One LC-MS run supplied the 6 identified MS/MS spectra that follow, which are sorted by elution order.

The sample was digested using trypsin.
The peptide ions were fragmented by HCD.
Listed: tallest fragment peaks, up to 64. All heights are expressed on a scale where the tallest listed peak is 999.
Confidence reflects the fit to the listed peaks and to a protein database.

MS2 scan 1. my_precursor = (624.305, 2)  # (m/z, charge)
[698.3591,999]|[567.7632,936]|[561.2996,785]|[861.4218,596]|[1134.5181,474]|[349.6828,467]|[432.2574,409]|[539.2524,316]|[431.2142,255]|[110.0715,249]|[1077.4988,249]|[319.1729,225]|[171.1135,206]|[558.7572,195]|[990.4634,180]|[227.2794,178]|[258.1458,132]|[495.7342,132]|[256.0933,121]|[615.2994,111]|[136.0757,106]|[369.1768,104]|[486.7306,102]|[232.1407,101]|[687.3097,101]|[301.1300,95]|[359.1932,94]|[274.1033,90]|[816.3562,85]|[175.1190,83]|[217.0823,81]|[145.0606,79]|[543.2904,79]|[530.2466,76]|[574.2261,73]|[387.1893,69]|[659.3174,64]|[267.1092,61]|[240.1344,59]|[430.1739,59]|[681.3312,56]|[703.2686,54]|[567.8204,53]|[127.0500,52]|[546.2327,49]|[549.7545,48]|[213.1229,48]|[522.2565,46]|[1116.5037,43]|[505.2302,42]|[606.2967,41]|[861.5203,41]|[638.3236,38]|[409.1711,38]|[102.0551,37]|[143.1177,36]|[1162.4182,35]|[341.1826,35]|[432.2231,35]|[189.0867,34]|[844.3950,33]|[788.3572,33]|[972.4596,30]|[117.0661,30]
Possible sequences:
1. IGSEYHELSGR: 99%
Modifications: none; Molecular formula: C53H82N16O19; Backbone bonds with an ion: 10 of 10; Residues whose order the peaks leave open: none
Fragment matches:
y1: 175.1190
y2: 232.1407
y3: 319.1729
y4: 432.2574
y5: 561.2996
y6: 698.3591
y6++: 349.6828
y7: 861.4218
y7++: 431.2142
y8: 990.4634
y8++: 495.7342
y9: 1077.4988
y9++: 539.2524
y10: 1134.5181
y10++: 567.7632
b2: 171.1135
b3: 258.1458
b4: 387.1893
b6: 687.3097
b7: 816.3562
y5-H2O: 543.2904
y6-NH3: 681.3312
y7-NH3: 844.3950
y8-H2O: 972.4596
y8-H2O++: 486.7306
y9-H2O++: 530.2466
y10-H2O: 1116.5037
y10-H2O++: 558.7572
b3-H2O: 240.1344
b4-H2O: 369.1768
a2: 143.1177
a4: 359.1932
a6: 659.3174
a7: 788.3572
prec-H2O++: 615.2994
internal-GS-CO: 117.0661
internal-GS-H2O: 127.0500
internal-GS: 145.0606
internal-SE-CO: 189.0867
internal-SE: 217.0823
internal-GSE-H2O: 256.0933
internal-HE: 267.1092
internal-GSE: 274.1033
internal-YH: 301.1300
internal-EYH: 430.1739
imm. E: 102.0551
imm. H: 110.0715
imm. Y: 136.0757

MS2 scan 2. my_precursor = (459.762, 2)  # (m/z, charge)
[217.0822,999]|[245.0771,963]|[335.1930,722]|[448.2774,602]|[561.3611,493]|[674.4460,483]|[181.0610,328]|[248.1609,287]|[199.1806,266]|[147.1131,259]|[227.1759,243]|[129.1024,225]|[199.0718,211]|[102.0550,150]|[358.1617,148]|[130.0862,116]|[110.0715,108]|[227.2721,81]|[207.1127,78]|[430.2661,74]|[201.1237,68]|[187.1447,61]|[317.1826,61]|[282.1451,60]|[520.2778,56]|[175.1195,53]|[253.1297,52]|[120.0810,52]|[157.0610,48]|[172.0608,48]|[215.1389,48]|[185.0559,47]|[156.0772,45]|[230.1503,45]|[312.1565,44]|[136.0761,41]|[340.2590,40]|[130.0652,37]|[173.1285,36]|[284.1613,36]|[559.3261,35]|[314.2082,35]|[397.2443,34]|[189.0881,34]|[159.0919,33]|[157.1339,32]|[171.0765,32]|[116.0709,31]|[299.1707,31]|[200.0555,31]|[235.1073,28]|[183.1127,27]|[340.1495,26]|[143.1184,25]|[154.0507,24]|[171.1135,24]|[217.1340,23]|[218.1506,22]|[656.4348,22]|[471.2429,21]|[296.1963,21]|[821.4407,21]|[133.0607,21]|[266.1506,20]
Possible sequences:
1. DELIISTK: 99%
Modifications: none; Molecular formula: C40H71N9O15; Backbone bonds with an ion: 6 of 7; Residues whose order the peaks leave open: D1-E2
Fragment matches:
y1: 147.1131
y2: 248.1609
y3: 335.1930
y4: 448.2774
y5: 561.3611
y6: 674.4460
b2: 245.0771
b3: 358.1617
b4: 471.2429
y1-H2O: 129.1024
y1-NH3: 130.0862
y2-H2O: 230.1503
y3-H2O: 317.1826
y4-H2O: 430.2661
y6-H2O: 656.4348
b3-H2O: 340.1495
a2: 217.0822
internal-ST-H2O: 171.0765
internal-IS-CO: 173.1285
internal-IS-H2O: 183.1127
internal-ST: 189.0881
internal-LI-CO: 199.1806
internal-IS: 201.1237
internal-LI: 227.1759
internal-IIS-H2O: 296.1963
internal-IIS: 314.2082
internal-LII: 340.2590
imm. E: 102.0550

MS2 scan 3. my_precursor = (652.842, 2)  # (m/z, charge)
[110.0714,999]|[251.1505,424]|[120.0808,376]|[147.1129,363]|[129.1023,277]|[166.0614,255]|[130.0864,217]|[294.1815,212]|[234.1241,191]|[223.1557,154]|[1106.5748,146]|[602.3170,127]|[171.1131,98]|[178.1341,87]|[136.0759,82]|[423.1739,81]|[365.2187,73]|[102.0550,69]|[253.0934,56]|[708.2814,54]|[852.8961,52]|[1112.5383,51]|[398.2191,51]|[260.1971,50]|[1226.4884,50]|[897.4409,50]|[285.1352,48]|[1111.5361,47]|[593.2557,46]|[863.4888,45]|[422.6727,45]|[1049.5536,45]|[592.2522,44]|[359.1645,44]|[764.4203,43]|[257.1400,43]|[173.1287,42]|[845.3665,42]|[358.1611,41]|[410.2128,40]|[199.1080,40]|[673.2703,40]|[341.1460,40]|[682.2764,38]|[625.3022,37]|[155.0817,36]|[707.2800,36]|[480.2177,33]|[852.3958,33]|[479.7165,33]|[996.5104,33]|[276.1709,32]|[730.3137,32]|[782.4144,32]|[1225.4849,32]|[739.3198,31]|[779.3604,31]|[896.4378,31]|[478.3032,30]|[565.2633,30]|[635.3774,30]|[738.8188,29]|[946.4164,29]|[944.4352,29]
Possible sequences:
1. TPGGEVEFEVIK: 99%
Modifications: none; Molecular formula: C59H93N13O20; Backbone bonds with an ion: 9 of 11; Residues whose order the peaks leave open: G4-E5, F8-E9
Fragment matches:
y1: 147.1129
y2: 260.1971
y5: 635.3774
y6: 764.4203
y7: 863.4888
y9: 1049.5536
y10: 1106.5748
y11++: 602.3170
b2: 199.1080
b9: 946.4164
y1-H2O: 129.1023
y1-NH3: 130.0864
a2: 171.1131
internal-PGGE: 341.1460
internal-EVE: 358.1611
imm. E: 102.0550
imm. F: 120.0808

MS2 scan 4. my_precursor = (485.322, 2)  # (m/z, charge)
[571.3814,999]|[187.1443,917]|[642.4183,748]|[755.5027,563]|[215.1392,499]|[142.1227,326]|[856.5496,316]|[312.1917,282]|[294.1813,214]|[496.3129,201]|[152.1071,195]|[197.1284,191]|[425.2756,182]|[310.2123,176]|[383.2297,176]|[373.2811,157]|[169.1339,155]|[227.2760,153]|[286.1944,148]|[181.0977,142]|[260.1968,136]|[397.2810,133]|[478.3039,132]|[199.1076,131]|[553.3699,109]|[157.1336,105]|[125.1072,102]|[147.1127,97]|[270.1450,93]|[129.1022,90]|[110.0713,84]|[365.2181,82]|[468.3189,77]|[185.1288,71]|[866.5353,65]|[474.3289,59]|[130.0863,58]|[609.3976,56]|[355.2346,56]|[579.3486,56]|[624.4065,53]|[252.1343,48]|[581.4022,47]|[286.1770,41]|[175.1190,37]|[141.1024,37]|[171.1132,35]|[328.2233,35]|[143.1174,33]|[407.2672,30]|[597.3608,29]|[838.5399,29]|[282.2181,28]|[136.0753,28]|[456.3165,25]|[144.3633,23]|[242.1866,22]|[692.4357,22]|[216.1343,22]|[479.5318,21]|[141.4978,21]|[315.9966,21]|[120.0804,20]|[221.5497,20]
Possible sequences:
1. LTIAPTLLK: 99%
Modifications: none; Molecular formula: C46H84N10O12; Backbone bonds with an ion: 8 of 8; Residues whose order the peaks leave open: none
Fragment matches:
y1: 147.1127
y2: 260.1968
y3: 373.2811
y4: 474.3289
y5: 571.3814
y5++: 286.1944
y6: 642.4183
y7: 755.5027
y8: 856.5496
b2: 215.1392
b3: 328.2233
b5: 496.3129
b6: 597.3608
y1-H2O: 129.1022
y1-NH3: 130.0863
y2-H2O: 242.1866
y4-H2O: 456.3165
y5-H2O: 553.3699
y6-H2O: 624.4065
y8-H2O: 838.5399
b2-H2O: 197.1284
b3-H2O: 310.2123
b5-H2O: 478.3039
b6-H2O: 579.3486
b7-H2O: 692.4357
a2: 187.1443
a5: 468.3189
internal-IA-CO: 157.1336
internal-PT-CO: 171.1132
internal-PT-H2O: 181.0977
internal-IA: 185.1288
internal-PT: 199.1076
internal-APT-H2O: 252.1343
internal-APT: 270.1450
internal-TIA: 286.1770
internal-PTL-H2O: 294.1813
internal-PTL: 312.1917
internal-TIAP: 383.2297
internal-PTLL: 425.2756

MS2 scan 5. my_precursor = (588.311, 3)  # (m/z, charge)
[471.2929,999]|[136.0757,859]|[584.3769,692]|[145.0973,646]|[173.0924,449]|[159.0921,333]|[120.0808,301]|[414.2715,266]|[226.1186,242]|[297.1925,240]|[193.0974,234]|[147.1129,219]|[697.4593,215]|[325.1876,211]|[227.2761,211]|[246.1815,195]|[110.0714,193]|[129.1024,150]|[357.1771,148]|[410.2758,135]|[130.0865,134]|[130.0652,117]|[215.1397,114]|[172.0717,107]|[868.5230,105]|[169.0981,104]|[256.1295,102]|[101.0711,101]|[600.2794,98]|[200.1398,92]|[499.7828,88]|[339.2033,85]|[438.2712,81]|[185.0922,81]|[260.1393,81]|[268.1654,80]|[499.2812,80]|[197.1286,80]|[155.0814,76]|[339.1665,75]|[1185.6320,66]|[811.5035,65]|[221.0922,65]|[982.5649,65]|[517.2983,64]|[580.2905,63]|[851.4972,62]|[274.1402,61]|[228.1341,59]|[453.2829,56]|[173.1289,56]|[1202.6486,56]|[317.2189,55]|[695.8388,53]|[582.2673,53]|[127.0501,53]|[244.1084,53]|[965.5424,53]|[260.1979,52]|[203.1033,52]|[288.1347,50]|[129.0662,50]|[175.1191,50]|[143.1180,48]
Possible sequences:
1. TATTWGYNGNLLGPAVK: 99%
Modifications: none; Molecular formula: C80H123N21O24; Backbone bonds with an ion: 13 of 16; Residues whose order the peaks leave open: T1-A2, T4-W5, G6-Y7
Fragment matches:
y1: 147.1129
y2: 246.1815
y3: 317.2189
y4: 414.2715
y5: 471.2929
y6: 584.3769
y7: 697.4593
y8: 811.5035
y9: 868.5230
y10: 982.5649
y12: 1202.6486
b2: 173.0924
b3: 274.1402
y1-H2O: 129.1024
y1-NH3: 130.0865
y9-NH3: 851.4972
y10-NH3: 965.5424
y12-NH3: 1185.6320
b2-H2O: 155.0814
b3-H2O: 256.1295
b4-H2O: 357.1771
b6-H2O: 600.2794
a2: 145.0973
internal-PA: 169.0981
internal-NG: 172.0717
internal-TT-H2O: 185.0922
internal-GY-CO: 193.0974
internal-NL-CO: 200.1398
internal-TT: 203.1033
internal-GY: 221.0922
internal-GPA: 226.1186
internal-NL: 228.1341
internal-WG: 244.1084
internal-TW-CO: 260.1393
internal-LGP: 268.1654
internal-TW: 288.1347
internal-GPAV: 325.1876
internal-LGPA: 339.2033
imm. Y: 136.0757
imm. W: 159.0921

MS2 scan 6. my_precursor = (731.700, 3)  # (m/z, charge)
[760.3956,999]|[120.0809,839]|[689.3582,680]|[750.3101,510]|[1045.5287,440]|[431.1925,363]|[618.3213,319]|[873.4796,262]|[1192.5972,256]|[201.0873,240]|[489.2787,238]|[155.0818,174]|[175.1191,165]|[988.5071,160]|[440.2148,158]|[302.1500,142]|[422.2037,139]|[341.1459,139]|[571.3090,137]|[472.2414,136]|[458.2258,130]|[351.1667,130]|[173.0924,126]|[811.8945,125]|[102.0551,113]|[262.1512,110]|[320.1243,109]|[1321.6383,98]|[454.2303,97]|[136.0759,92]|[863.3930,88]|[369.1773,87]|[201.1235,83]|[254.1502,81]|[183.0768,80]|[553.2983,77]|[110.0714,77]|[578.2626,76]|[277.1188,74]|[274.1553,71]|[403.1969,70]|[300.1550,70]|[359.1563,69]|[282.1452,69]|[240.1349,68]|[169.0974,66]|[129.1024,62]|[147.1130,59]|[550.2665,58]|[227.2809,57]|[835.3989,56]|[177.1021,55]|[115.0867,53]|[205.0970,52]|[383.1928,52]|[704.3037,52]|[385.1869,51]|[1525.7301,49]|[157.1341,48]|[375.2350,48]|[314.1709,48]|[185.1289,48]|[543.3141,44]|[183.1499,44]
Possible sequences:
1. EAVSALPGFEFGDIAAENLSR: 99%
Modifications: none; Molecular formula: C97H149N25O33; Backbone bonds with an ion: 17 of 20; Residues whose order the peaks leave open: E1-A2, S4-A5, G8-F9
Fragment matches:
y1: 175.1191
y2: 262.1512
y3: 375.2350
y4: 489.2787
y5: 618.3213
y6: 689.3582
y7: 760.3956
y8: 873.4796
y9: 988.5071
y10: 1045.5287
y11: 1192.5972
y12: 1321.6383
y14: 1525.7301
y15++: 811.8945
b2: 201.0873
b3: 300.1550
b5: 458.2258
b6: 571.3090
b2-H2O: 183.0768
b3-H2O: 282.1452
b4-H2O: 369.1773
b5-H2O: 440.2148
b6-H2O: 553.2983
a1: 102.0551
a2: 173.0924
a6: 543.3141
internal-PG: 155.0818
internal-AL-CO: 157.1341
internal-GF-CO: 177.1021
internal-AL: 185.1289
internal-LS: 201.1235
internal-GF: 205.0970
internal-FE: 277.1188
internal-PGF: 302.1500
internal-FGD: 320.1243
internal-PGFE: 431.1925
internal-PGFEF: 578.2626
imm. F: 120.0809